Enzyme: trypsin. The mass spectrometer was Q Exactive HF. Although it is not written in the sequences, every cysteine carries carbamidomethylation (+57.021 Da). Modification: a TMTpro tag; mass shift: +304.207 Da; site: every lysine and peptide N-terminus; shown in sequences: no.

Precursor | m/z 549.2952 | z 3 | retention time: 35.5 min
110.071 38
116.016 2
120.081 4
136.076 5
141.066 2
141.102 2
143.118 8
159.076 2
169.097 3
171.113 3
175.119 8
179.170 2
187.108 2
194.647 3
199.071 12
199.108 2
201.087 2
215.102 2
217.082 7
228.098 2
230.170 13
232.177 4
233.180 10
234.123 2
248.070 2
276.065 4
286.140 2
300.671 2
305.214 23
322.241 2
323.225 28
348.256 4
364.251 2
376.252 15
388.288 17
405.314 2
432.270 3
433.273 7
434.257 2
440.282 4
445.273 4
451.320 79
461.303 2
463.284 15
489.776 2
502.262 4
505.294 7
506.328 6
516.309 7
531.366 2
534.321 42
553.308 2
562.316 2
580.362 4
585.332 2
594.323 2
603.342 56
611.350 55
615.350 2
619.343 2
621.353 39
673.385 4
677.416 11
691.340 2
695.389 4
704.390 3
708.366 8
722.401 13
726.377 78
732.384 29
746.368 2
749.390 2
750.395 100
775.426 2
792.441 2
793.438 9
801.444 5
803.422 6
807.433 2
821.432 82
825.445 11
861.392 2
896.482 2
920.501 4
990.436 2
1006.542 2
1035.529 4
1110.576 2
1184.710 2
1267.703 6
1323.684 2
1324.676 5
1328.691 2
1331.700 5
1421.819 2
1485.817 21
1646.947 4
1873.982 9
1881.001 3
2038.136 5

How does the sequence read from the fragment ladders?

A neutral mass of 1644.864 Da follows from the precursor at m/z 549.2952 with charge 3+.

Beginning at water plus a proton (19.018), read the y ions from the C-terminus:
y1 451.320: +432.302 = K(+304.21)
y2 611.350: +160.030 = C(+57.02)
y3 726.377: +115.027 = D
y4 825.445: +99.068 = V
y5 896.482: +71.037 = A
Last y ion to whole peptide (MH+): 749.39 = an open gap

Take a proton (1.007) as the start and read the b series from the N-terminus:
b1 376.252: +375.245 = A with the terminal +304.21
b2 463.284: +87.032 = S
b3 534.321: +71.037 = A
b4 621.353: +87.032 = S
b5 750.395: +129.042 = E
b6 821.432: +71.037 = A
b7 920.501: +99.069 = V
b8 1035.529: +115.028 = D
MH+ minus water minus the last b ion: 592.33 = a gap that may be C(+57.02) + K(+304.21) (this step gives no order)

Record: peptide ASASEAVDCK, matched; mass 1644.864 Da, calculated.

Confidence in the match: 99%
Interpreted peaks:
750.395 b5
821.432 b6
451.320 y1
726.377 y3
603.342 b4-H2O
611.350 y2
534.321 b3
621.353 b4
732.384 b5-H2O
305.214 tag ion
376.252 b1
463.284 b2
722.401 a5
199.071 int(SE-H2O)
825.445 y4
793.438 a6
143.118 int(AV-CO)
708.366 y3-H2O
217.082 int(SE)
516.309 b3-H2O
803.422 b6-H2O
506.328 a3
348.256 a1
920.501 b7
1035.529 b8
445.273 b2-H2O
276.065 int(DC)
171.113 int(AV)
286.140 int(AVD)
807.433 y4-H2O
215.102 int(VD)
896.482 y5
594.323 y2-NH3
248.070 int(DC-CO)
159.076 int(SA)
187.108 int(VD-CO)
141.066 int(SA-H2O)
201.087 int(EA)